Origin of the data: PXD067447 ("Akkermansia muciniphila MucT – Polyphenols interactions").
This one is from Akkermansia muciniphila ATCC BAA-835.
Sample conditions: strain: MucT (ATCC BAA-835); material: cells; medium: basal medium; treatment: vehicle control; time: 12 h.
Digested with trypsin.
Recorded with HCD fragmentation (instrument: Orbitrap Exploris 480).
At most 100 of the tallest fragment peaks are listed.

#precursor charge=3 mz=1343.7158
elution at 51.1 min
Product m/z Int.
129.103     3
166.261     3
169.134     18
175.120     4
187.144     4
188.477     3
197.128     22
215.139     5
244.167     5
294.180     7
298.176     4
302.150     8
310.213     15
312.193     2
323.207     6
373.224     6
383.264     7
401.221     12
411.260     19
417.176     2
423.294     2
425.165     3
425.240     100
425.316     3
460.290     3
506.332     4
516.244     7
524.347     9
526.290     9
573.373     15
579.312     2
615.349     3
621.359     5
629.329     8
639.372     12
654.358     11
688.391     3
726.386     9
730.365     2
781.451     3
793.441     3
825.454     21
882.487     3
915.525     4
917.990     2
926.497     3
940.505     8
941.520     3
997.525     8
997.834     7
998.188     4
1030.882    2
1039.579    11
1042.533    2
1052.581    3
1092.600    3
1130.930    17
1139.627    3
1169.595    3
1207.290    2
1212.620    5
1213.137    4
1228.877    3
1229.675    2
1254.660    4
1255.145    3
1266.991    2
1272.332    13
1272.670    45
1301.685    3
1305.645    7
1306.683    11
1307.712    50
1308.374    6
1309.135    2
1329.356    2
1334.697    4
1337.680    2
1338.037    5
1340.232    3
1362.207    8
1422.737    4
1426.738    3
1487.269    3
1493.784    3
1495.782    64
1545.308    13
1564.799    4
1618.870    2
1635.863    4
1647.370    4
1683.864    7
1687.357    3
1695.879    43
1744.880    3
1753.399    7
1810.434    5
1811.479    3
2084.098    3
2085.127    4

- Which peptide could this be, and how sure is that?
  - ITPVLDPGFVPAVLWNQAFEAKAAADPASHQVDIALTR (prob. 0.99)

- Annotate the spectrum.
  175.120,y(1)
187.144,a(2)
197.128,b(2)-H2O
215.139,b(2)
294.180,b(3)-H2O
298.176,int(TPV)
302.150,int(PGF)
310.213,int(PVL)
312.193,b(3)
383.264,a(4)
401.221,int(PGFV)
411.260,b(4)
417.176,int(DPGF)
425.240,int(PVLD)
460.290,y(4)
506.332,b(5)-H2O
524.347,b(5)
573.373,y(5)
579.312,int(PVLDPG)
621.359,b(6)-H2O
639.372,b(6)
654.358,y(12)²⁺
688.391,y(6)
793.441,b(8)
882.487,y(17)²⁺
915.525,y(8)
917.990,y(18)²⁺
940.505,b(9)
1039.579,b(10)
1052.581,y(9)
1139.627,y(10)
1212.620,y(23)²⁺
1272.332,y(36)³⁺
1272.670,y(36)³⁺ iso1
1305.645,y(24)²⁺
1307.712,y(12)
1338.037,prec-NH3³⁺
1362.207,y(25)²⁺
1422.737,y(13)
1487.269,y(28)-NH3²⁺
1493.784,y(14)
1495.782,y(28)²⁺
1545.308,y(29)²⁺
1564.799,y(15)
1618.870,y(30)²⁺
1635.863,y(16)
1647.370,y(31)²⁺
1687.357,y(32)-NH3²⁺
1695.879,y(32)²⁺
1744.880,y(33)-NH3²⁺
1753.399,y(33)²⁺